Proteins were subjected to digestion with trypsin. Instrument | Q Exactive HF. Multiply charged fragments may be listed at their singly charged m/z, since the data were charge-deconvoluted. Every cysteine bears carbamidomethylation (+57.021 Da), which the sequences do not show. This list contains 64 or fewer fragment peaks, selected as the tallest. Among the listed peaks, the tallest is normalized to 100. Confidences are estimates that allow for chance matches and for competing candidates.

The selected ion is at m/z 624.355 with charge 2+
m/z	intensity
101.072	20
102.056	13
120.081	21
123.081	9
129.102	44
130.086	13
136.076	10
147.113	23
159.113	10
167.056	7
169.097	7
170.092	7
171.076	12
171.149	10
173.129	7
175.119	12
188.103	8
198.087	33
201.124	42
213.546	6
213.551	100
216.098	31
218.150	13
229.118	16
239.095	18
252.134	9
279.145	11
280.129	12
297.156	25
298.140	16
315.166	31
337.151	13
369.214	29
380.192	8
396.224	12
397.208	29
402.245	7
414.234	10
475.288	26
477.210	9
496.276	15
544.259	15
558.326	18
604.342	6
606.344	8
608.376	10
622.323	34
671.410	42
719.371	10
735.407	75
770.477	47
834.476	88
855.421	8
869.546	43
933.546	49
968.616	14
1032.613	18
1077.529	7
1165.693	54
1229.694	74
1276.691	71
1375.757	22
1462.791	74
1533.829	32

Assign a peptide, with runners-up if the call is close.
{"QSVVVLM[+15.9949]GSLAK": "near certain, 99%"}

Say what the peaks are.
101.072 a1
129.102 y1-18
130.086 y1-17
147.113 y1
188.103 a2
198.087 b2-18
201.124 y2-17
216.098 b2
218.150 y2
297.156 b3-18
298.140 b3-17
315.166 b3
396.224 b4-18
397.208 b4-17
414.234 b4
475.288 y5
496.276 b5-17
558.326 y6-64
608.376 b6-18
622.323 y6
671.410 y7-64
735.407 y7
770.477 y8-64
834.476 y8
869.546 y9-64
933.546 y9
968.616 y10-64
1032.613 y10

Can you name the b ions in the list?
b2, b3 and b4.

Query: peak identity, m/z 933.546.
The peak at m/z 933.546 is the ion y9, which here means the last 9 residues (VVLMGSLAK), charge 1+.